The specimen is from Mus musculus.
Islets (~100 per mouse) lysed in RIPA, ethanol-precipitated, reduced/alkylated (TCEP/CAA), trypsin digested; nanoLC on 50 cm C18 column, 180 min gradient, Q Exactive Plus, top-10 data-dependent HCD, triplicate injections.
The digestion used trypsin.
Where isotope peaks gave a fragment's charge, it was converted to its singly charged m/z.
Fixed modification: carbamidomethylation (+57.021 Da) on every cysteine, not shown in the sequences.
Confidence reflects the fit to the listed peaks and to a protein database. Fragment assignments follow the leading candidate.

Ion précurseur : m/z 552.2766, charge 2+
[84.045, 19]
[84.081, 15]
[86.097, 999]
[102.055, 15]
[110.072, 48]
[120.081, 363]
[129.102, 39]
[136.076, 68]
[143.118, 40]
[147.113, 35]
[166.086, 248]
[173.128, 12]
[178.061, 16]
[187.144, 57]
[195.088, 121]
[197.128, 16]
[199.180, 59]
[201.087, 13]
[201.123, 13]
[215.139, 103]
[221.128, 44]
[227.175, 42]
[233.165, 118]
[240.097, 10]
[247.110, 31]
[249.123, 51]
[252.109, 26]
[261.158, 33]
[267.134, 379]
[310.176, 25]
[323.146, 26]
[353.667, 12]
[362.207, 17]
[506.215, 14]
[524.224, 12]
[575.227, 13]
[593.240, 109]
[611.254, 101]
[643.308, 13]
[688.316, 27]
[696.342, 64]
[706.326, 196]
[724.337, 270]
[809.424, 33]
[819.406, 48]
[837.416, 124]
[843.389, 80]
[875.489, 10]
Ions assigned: [(86.097, "imm(L/I)"), (110.072, "imm(H)"), (120.081, "imm(F)"), (166.086, "y_1"), (173.128, "SI-CO internal"), (187.144, "LT-CO internal"), (195.088, "b_2"), (197.128, "LT-H2O internal"), (199.180, "IL-CO internal"), (201.123, "SI internal"), (215.139, "LT internal"), (227.175, "IL internal"), (249.123, "y_2-H2O"), (252.109, "b_3"), (267.134, "y_2"), (323.146, "b_4"), (353.667, "b_9-H2O^2+"), (362.207, "y_3-H2O"), (506.215, "b_7-H2O"), (524.224, "b_7"), (593.240, "b_8-H2O"), (611.254, "b_8"), (696.342, "a_9"), (706.326, "b_9-H2O"), (724.337, "b_9"), (809.424, "a_10"), (819.406, "b_10-H2O"), (837.416, "b_10")]
Matches: {"GHGAGGSSILTF": 0.99}
Mods: none; Elemental formula: C48H74N14O16; Precursor neutral mass: 1102.539 Da; Termini: one end was not made by the enzyme